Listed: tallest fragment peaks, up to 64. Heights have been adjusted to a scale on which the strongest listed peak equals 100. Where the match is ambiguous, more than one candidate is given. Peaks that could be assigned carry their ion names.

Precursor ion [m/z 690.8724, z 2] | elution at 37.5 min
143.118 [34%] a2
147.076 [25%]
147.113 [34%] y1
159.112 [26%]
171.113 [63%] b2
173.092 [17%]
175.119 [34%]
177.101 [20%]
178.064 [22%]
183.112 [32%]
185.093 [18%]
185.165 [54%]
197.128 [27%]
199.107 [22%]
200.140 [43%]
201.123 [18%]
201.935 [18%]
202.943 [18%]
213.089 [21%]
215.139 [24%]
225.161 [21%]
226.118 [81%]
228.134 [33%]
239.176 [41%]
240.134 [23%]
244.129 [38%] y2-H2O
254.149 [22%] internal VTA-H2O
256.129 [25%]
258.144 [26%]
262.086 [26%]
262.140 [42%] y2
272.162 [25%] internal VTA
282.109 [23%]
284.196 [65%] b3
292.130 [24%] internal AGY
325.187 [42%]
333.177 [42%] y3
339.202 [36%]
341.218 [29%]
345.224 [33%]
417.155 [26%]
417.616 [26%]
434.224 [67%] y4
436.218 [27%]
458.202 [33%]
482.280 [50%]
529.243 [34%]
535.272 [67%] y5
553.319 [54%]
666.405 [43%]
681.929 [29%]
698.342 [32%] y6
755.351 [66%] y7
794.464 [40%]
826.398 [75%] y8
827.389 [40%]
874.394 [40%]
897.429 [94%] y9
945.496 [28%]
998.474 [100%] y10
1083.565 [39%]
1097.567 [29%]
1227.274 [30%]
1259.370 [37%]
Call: IGIVTAAGYTTADK (prob. 99%)
Monoisotopic mass: 1379.7296 Da
Cleavages seen: 12 of 13
Protein: IMP-specific 5'-nucleotidase 1 (MMYC01_208321, A0A175VYH9)
Residues: 187-200

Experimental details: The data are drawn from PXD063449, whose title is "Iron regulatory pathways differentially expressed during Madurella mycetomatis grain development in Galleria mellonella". The sample analysed here came from Madurella mycetomatis. Madurella mycetomatis grain formation was studied in a Galleria mellonella larval infection model by transcriptomics. The sample: strain: MM55; material: mycelia; treatment: iron limitation; time: 7 days; medium: iron-deplete yeast nitrogen base with glucose and glutamine, pH 6.5; extract: SDS lysate, FASP tryptic digest. Enzyme: trypsin. Which instrument and fragmentation? Q Exactive and HCD.